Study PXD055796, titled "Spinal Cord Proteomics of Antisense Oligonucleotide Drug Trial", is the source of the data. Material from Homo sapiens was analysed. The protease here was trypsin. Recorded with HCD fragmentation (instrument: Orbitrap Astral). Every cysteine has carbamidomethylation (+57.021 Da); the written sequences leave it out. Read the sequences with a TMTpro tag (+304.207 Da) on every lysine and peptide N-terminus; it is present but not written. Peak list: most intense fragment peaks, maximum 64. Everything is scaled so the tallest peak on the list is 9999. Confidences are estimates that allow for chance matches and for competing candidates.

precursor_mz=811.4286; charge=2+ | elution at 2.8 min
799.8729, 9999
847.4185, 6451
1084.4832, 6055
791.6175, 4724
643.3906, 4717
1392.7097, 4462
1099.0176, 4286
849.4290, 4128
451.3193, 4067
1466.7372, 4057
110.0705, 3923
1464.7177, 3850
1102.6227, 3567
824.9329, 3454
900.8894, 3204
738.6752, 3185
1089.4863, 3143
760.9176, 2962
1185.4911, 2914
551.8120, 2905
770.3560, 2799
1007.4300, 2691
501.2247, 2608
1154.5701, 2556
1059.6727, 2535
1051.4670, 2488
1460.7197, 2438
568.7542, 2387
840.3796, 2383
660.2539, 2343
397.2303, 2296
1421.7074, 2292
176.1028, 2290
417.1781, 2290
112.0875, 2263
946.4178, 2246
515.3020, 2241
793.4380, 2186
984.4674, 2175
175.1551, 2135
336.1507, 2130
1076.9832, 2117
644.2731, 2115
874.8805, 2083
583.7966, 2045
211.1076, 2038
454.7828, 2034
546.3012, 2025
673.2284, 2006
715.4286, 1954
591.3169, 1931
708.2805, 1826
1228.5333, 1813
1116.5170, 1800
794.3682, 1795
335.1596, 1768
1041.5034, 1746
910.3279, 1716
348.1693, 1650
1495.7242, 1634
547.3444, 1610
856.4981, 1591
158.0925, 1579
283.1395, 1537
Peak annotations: 847.4185: y7+, 984.4674: y8+, 1041.5034: y9+, 1154.5701: y10+, 1102.6227: b7+, 551.8120: b7++, 158.0925: y1-NH3+, 856.4981: b5-H2O+, 110.0705: imm(H), 112.0875: imm(R-NH3)
Hits:
* YLGHVEVEESR (prob. 0.90)
Chemical formula: C65[13C]7H113N17[15N]2O23
Explained intensity: 16%
Bonds covered: 5 of 10
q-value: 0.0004
Precursor neutral mass: 1620.843 Da
Order taken from the database: V5-V7, E8-R11